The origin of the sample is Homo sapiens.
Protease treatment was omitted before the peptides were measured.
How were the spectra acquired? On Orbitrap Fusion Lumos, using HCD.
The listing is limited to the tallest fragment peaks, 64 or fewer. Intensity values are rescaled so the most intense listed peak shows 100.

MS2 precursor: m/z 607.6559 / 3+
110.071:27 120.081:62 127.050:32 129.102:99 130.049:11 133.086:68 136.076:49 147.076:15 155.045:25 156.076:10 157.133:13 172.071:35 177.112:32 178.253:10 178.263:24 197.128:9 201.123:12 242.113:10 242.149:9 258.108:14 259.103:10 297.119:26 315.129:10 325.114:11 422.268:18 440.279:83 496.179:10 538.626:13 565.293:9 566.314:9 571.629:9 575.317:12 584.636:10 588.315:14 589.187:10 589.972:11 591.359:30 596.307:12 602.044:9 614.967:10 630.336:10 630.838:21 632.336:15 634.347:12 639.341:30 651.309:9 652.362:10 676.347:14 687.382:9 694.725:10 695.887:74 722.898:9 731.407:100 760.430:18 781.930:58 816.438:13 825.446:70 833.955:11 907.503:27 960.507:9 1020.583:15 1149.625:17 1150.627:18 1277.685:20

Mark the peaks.
120.08: imm. F, 130.05: y(1)-NH3, 147.08: y(1), 155.05: b(2)-NH3, 172.07: b(2), 201.12: internal IS, 242.15: internal IQ, 258.11: y(2)-H2O, 259.10: b(3), 566.31: y(9)-H2O^2, 575.32: y(9)^2, 630.34: y(10)-H2O^2, 630.84: y(10)-NH3^2, 632.34: y(5), 639.34: y(10)^2, 695.89: y(11)^2, 722.90: y(12)-NH3^2, 731.41: y(12)^2, 760.43: y(6), 781.93: y(13)^2, 816.44: y(14)-H2O^2, 825.45: y(14)^2, 907.50: y(7), 1020.58: y(8), 1149.63: y(9), 1150.63: y(9) isotope, 1277.69: y(10)

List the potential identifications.
GNSTAIQELFKRISEQ (0.99)

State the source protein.
Tubulin beta-3 chain (TUBB3, Q13509), residues 369 to 384 (not unique: other genes encoding it, 6).

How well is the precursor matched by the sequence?
Against the calculated m/z of 607.6549, the error is +1.7 ppm.